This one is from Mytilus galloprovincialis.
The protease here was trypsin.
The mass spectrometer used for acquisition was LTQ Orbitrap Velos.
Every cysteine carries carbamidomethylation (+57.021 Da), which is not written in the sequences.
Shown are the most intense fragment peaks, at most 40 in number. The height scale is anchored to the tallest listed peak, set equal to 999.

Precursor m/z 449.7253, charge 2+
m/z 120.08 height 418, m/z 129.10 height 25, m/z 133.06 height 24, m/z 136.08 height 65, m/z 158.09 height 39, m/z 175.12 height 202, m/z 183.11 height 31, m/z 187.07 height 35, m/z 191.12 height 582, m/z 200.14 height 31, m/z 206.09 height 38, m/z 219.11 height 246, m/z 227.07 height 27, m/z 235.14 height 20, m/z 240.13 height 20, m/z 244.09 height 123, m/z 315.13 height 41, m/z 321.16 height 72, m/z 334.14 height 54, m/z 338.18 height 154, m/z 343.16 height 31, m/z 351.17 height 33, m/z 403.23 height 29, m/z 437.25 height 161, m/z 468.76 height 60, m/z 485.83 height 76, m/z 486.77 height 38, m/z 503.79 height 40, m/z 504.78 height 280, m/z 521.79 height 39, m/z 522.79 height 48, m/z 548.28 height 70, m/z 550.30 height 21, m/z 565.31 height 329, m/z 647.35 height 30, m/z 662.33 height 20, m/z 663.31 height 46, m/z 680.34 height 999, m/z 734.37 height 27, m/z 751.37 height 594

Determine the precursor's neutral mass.
(m/z − 1.00728) × 2 = 897.436 Da.

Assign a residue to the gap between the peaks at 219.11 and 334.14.
Delta = 115.03; match: aspartate (D) (residue mass 115.03).

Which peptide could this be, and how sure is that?
FADQVYR
Certainty: very high, 99%

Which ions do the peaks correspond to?
| m/z | ion |
|---|---|
| 120.08 | immonium F |
| 136.08 | immonium Y |
| 158.09 | y1-NH3 |
| 175.12 | y1 |
| 187.07 | int AD |
| 191.12 | a2 |
| 219.11 | b2 |
| 244.09 | int DQ |
| 315.13 | int ADQ |
| 321.16 | y2-NH3 |
| 334.14 | b3 |
| 338.18 | y2 |
| 343.16 | int DQV |
| 437.25 | y3 |
| 548.28 | y4-NH3 |
| 565.31 | y4 |
| 662.33 | y5-H2O |
| 663.31 | y5-NH3 |
| 680.34 | y5 |
| 751.37 | y6 |

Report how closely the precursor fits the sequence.
With a calculated m/z of 449.7245, the error comes to +1.8 ppm.

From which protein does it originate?
Argininosuccinate synthase (MGAL_10B048083, A0A8B6HSX4), residues 318 to 324.

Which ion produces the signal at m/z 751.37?
m/z: 751.37 | Ion: y6 | Description: the last 6 residues (ADQVYR), charge 1+

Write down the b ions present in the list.
b2 and b3.